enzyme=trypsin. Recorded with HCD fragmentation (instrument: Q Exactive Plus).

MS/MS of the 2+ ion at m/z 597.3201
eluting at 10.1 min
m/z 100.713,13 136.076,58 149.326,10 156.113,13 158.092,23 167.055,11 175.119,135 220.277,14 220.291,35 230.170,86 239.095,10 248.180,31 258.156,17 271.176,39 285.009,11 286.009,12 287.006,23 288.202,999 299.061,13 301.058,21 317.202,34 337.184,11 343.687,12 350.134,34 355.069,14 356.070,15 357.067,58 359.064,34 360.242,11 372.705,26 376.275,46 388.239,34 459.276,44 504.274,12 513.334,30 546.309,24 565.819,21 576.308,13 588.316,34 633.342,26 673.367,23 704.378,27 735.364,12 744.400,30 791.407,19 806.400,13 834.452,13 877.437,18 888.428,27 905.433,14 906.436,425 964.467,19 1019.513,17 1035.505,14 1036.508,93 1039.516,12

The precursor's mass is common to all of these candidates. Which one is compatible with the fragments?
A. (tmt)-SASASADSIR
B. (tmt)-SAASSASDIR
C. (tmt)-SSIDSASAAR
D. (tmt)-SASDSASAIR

Choice B ((tmt)-SAASSASDIR). Matching the b and y ions to the spectrum gives 11 for A, 14 for B, 4 for C and 8 for D.

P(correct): 99%
Interpreted peaks:
175.119	y(1)
288.202	y(2)
735.364	y(7)
806.400	y(8)
877.437	y(9)
317.202	b(1)
388.239	b(2)
459.276	b(3)
546.309	b(4)
633.342	b(5)
704.378	b(6)
791.407	b(7)
906.436	b(8)
1019.513	b(9)
158.092	y(1)-NH3
271.176	y(2)-NH3
888.428	b(8)-H2O
360.242	a(2)
588.316	precursor-H2O^2
230.170	cleaved tag